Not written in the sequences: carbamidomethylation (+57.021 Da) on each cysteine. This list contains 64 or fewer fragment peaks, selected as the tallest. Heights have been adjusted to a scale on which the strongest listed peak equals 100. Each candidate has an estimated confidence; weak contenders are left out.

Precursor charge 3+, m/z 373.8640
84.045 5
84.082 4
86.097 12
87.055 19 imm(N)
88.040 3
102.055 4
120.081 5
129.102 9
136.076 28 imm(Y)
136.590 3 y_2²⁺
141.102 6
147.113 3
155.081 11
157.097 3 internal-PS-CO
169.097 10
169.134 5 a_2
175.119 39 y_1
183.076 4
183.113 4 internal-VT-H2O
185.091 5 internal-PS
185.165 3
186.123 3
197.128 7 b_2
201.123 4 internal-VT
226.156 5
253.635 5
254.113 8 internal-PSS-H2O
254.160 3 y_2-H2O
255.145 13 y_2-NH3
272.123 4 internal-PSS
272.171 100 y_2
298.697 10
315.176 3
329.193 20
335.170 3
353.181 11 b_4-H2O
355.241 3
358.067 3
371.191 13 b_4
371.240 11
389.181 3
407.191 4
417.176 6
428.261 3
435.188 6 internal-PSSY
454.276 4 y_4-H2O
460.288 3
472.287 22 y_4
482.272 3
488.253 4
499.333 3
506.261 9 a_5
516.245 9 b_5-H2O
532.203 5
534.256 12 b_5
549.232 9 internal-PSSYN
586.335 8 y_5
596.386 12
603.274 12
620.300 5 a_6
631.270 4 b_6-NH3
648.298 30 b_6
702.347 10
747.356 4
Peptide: VPSSYNVTPR
Est. probability: 0.95
Also possible: none
Modified residues: none; Formula: C49H78N14O16; Share of listed intensity explained: 64%; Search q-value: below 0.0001; Protein match: Vacuolar proton pump subunit B (SMACR_06242, A0A8S8ZRD6); Position in protein: 6-15; Protein's organism: Sordaria macrospora; Order not fixed by the main ion series: V1-P2, V7-T8

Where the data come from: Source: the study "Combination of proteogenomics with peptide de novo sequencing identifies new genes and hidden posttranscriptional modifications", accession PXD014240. Material from Sordaria macrospora was analysed. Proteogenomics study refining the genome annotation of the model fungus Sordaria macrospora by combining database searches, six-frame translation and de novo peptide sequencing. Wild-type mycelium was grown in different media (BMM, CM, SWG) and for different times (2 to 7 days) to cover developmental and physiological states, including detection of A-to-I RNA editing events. Experimental condition: strain: R19027 (wild type); genotype: wild type; genome: PRJNA391581; material: mycelium; time: 7 days; medium: BMM liquid medium; method: trypsin digestion, pH 8. Protease: trypsin.